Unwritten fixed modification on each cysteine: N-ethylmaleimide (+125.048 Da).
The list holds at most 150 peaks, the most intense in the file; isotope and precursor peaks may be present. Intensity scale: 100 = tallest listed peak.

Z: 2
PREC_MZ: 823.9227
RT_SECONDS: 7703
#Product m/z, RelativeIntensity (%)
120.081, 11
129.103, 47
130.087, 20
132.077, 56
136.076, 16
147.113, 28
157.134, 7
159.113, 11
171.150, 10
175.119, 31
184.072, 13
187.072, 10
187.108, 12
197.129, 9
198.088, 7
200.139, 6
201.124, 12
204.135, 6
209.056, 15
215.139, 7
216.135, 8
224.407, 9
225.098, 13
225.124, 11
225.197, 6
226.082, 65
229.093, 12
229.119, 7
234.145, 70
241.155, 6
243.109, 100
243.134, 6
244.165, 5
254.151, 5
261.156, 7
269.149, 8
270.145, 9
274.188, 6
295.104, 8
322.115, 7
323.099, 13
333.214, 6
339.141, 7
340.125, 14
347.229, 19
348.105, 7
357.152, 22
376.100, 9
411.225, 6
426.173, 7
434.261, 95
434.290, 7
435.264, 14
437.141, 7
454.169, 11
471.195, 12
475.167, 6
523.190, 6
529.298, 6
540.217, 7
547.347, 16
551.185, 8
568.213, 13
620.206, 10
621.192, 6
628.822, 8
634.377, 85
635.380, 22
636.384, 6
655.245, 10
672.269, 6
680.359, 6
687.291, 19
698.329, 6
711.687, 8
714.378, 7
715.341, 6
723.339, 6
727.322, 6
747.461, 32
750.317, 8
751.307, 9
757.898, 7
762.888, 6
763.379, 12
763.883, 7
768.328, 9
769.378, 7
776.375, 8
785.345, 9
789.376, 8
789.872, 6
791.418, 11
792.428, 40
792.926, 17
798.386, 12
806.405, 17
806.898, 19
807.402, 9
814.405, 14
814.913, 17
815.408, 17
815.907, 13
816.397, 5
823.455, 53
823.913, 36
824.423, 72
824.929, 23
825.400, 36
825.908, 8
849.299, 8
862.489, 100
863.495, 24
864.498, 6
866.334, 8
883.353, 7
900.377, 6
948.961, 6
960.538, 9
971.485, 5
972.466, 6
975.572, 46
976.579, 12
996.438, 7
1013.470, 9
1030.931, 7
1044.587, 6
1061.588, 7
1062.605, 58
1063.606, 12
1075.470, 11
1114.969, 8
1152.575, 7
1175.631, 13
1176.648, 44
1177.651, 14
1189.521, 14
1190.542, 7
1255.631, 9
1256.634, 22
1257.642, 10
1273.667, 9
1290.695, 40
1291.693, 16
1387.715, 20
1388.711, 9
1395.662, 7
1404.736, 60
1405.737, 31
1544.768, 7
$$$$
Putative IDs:
1. NQNNNSIDISISISK, 99%
Modifications: none
Formula: C67H115N21O27
Monoisotopic mass: 1645.8271 Da
Intensity explained: 55%
Bonds covered: 13 of 14
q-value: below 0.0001
Precursor neutral mass: 1645.831 Da
Fragment ions:
ion	m/z
y8	862.489
b2	243.109
y4	434.261
y6	634.377
y2	234.145
b2-17	226.082
y13	1404.736
y10	1062.605
y1-18	129.103
y9	975.572
y11	1176.648
y12	1290.695
y7	747.461
y13 isotope	1405.737
y1	147.113
y8 isotope	863.495
y6 isotope	635.380
b3	357.152
y1-17	130.087
y13-17	1387.715
y3	347.229
p-18^2+ isotope	815.408
p-18^2+	814.913
y12 isotope	1291.693
y5	547.347
y11 isotope	1177.651
y4 isotope	435.264
b3-17	340.125
b2-18	225.098
b5-17	568.213
p-18^2+ 2nd isotope	815.907
y9 isotope	976.579
y10 isotope	1063.606
int. NN	229.093
b4	471.195
int. SI	201.124
b4-17	454.169
b6-17	655.245
b9	1013.470
y13-17 isotope	1388.711
b7-17	768.328
y12-17	1273.667
y2-18	216.135
b8-17	883.353
int. ID	229.119
y14-18^2+	757.898
b3-18	339.141
b9-17	996.438
y8 2nd isotope	864.498
b6	672.269
y10-18	1044.587
b8	900.377
y6 2nd isotope	636.384

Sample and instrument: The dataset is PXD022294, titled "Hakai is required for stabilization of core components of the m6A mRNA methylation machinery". The sample was obtained from Drosophila melanogaster. Conditions of this sample: strain: S2R+; material: cells; genotype: control knockdown (lacZ dsRNA). The enzyme used for digestion was trypsin. Peptides were fragmented with HCD and the spectra were recorded on Q Exactive Plus.